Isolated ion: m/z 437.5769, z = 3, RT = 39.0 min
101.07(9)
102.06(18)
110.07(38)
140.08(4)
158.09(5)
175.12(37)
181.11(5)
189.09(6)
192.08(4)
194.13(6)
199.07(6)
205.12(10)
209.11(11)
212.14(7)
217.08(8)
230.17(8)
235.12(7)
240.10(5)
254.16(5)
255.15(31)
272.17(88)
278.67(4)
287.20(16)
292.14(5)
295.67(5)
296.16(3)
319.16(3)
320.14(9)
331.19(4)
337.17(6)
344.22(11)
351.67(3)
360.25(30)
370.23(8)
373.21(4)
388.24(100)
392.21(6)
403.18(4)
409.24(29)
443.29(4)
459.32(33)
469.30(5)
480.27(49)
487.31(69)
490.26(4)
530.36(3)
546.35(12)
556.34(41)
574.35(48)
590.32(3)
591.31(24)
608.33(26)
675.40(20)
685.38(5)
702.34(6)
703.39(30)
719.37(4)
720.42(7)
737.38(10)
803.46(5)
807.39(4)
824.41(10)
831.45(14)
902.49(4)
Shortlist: {"[+229.1629]-GTVSEQAHPR": 0.99}
Modifications: a TMT 6/10/11-plex tag on the N-terminus
Elemental formula: C52[13C]4H92N17[15N]O18
Calculated monoisotopic mass: 1309.6942 Da
Precursor error: +11.2 ppm
Intensity explained: 90%
Bonds covered: 9 of 9
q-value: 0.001
Protein: C_GCAxxG_C_C family protein (Dhaf_3143, B8G0A5)
Position in protein: 72-81
Organism: Desulfitobacterium hafniense
Observed mass: 1309.709 Da
Order not shown by the fragments: none
Peak annotations:
101.07,Q immonium
102.06,E immonium
110.07,H immonium
158.09,y1-17
175.12,y1
181.11,internal-AH-28
189.09,internal-SE-28
199.07,internal-SE-18
205.12,y3^2
209.11,internal-AH
217.08,internal-SE
230.17,tag ion
235.12,internal-HP
254.16,y2-18
255.15,y2-17
272.17,y2
287.20,b1
296.16,y5-17^2
337.17,internal-QAH
360.25,a2
370.23,b2-18
388.24,b2
392.21,y3-17
409.24,y3
459.32,a3
469.30,b3-18
480.27,y4
487.31,b3
546.35,a4
556.34,b4-18
574.35,b4
591.31,y5-17
608.33,y5
675.40,a5
685.38,b5-18
703.39,b5
719.37,y6-18
737.38,y6
803.46,a6
807.39,y7-17
824.41,y7
831.45,b6
902.49,b7

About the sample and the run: The sample under study is from Desulfitobacterium hafniense DCB-2. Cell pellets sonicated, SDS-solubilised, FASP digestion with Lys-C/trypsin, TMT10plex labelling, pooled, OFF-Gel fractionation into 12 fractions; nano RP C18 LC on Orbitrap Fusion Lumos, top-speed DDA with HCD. The enzyme used for digestion was trypsin. The measurements used Orbitrap Fusion Lumos as the mass spectrometer and HCD for fragmentation.